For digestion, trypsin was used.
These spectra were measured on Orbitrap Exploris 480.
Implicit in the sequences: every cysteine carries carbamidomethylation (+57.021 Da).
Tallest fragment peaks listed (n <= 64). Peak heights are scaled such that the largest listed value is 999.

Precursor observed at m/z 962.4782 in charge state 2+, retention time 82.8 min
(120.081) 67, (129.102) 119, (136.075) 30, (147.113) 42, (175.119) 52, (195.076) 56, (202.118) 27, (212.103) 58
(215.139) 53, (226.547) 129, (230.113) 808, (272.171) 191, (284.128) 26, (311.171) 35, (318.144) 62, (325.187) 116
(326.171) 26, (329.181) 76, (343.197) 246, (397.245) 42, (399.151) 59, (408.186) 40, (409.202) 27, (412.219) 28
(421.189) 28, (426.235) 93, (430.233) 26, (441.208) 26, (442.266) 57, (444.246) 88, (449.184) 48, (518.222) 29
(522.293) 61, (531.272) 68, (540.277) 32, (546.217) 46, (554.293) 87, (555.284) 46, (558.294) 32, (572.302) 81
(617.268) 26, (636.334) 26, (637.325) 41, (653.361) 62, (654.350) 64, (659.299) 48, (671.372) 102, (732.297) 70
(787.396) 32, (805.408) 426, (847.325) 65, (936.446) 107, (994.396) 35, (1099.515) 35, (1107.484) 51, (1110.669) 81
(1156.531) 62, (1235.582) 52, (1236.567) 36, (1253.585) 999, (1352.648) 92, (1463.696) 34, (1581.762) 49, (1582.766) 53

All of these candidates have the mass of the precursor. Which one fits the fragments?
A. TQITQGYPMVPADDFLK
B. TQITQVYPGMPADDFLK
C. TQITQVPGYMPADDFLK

Option C. Count the b and y ions that match: 10 for A, 13 for B and 15 for C.

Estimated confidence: confident
Fragment annotation: imm. F at 120.08 | y1-H2O at 129.10 | imm. Y at 136.08 | y1 at 147.11 | a2 at 202.12 | b2-H2O at 212.10 | internal IT at 215.14 | b2 at 230.11 | internal TQV-H2O at 311.17 | internal PGY at 318.14 | b3-H2O at 325.19 | b3-NH3 at 326.17 | internal TQV at 329.18 | b3 at 343.20 | internal PADD at 399.15 | b4-H2O at 426.24 | internal ITQV at 442.27 | b4 at 444.25 | internal PGYM at 449.18 | y4 at 522.29 | internal PADDF at 546.22 | b5-H2O at 554.29 | b5-NH3 at 555.28 | b5 at 572.30 | y5 at 637.33 | b6-H2O at 653.36 | b6-NH3 at 654.35 | internal PADDFL at 659.30 | b6 at 671.37 | y7-H2O at 787.40 | y7 at 805.41 | y8 at 936.45 | y9 at 1099.52 | y10 at 1156.53 | y11-H2O at 1235.58 | y11-NH3 at 1236.57 | y11 at 1253.59 | y12 at 1352.65 | y13-NH3 at 1463.70 | y14 at 1581.76 | y14+i at 1582.77